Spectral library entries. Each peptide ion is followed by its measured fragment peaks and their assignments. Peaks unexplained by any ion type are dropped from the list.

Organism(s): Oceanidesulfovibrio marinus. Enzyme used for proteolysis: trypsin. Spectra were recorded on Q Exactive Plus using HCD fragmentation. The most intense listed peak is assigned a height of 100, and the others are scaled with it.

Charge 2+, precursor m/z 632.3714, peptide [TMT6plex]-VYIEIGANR
102.055; 6% (imm(E))
112.087; 9% (imm(R-NH3))
136.076; 15% (imm(Y))
158.093; 9% (y1-NH3+)
175.119; 49% (y1+)
230.170; 100% (whole tag)
272.135; 10% (y2-NH3+)
301.243; 23% (a1+)
329.238; 33% (b1+)
492.300; 13% (b2+)
530.305; 21% (y5+)
605.387; 12% (b3+)
623.362; 6% (precursor-H2O++)
623.856; 15% (precursor-NH3++)
659.344; 7% (y6+)
734.428; 28% (b4+)
772.432; 8% (y7+)
847.515; 8% (b5+)
904.535; 7% (b6+)
935.494; 25% (y8+)
975.566; 6% (b7+)
Estimated probability: 0.90

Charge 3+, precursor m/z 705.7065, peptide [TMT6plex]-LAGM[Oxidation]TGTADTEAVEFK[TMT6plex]
102.055; 9% (imm(E))
120.081; 10% (imm(F))
143.118; 9% (int AV-CO)
171.113; 8% (int AV)
199.071; 8% (int DT-H2O)
201.087; 5% (int EA)
201.123; 6% (int VE-CO)
213.087; 9% (int TE-H2O)
217.082; 13% (int DT)
229.118; 8% (int VE)
230.170; 26% (whole tag)
231.097; 13% (int TE)
270.108; 12% (int TAD-H2O)
288.118; 10% (int TAD)
302.134; 10% (int TEA)
343.253; 7% (b1+)
376.275; 69% (y1+)
414.291; 8% (b2+)
417.161; 6% (int ADTE)
471.311; 6% (b3+)
523.343; 98% (y2+)
618.347; 21% (b4+)
634.375; 11% (y3-H2O+)
652.386; 100% (y3+)
719.394; 14% (b5+)
751.455; 43% (y4+)
776.418; 10% (b6+)
822.491; 30% (y5+)
859.453; 6% (b7-H2O+)
877.463; 21% (b7+)
948.502; 18% (b8+)
951.535; 7% (y6+)
999.530; 6% (b9-CH4SO+)
1063.529; 14% (b9+)
Estimated probability: 0.99

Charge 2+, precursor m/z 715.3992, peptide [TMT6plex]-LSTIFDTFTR
112.087; 4% (imm(R-NH3))
120.081; 30% (imm(F))
158.092; 7% (y1-NH3+)
175.119; 45% (y1+)
230.170; 56% (whole tag)
249.123; 5% (int TF)
259.140; 17% (y2-NH3+)
263.102; 4% (int FD)
276.166; 5% (y2+)
315.259; 20% (a1+)
343.254; 33% (b1+)
406.207; 5% (y3-NH3+)
423.233; 4% (y3+)
430.286; 12% (b2+)
507.255; 4% (y4-NH3+)
524.282; 100% (y4+)
531.333; 15% (b3+)
626.408; 4% (b4-H2O+)
639.309; 3% (y5+)
644.418; 20% (b4+)
706.394; 15% (precursor-H2O++)
786.373; 7% (y6+)
791.489; 8% (b5+)
899.461; 5% (y7+)
906.514; 55% (b6+)
989.550; 5% (b7-H2O+)
1000.511; 6% (y8+)
1007.561; 11% (b7+)
1087.540; 24% (y9+)
1154.628; 5% (b8+)
1255.665; 3% (b9+)
Estimated probability: 0.99

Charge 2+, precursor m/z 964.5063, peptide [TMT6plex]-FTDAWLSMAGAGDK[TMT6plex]
120.081; 14% (imm(F))
230.170; 77% (whole tag)
376.275; 100% (y1+)
377.237; 22% (b1+)
387.201; 13% (int WLS)
478.284; 8% (b2+)
548.323; 18% (y3+)
593.313; 67% (b3+)
619.360; 8% (y4+)
664.350; 24% (b4+)
676.381; 30% (y5+)
747.417; 26% (y6+)
822.429; 11% (a5+)
850.429; 25% (b5+)
878.458; 10% (y7+)
955.497; 15% (precursor-H2O++)
1050.541; 12% (b7+)
1078.583; 18% (y9+)
1264.650; 9% (y10+)
1335.698; 17% (y11+)
Estimated probability: 0.99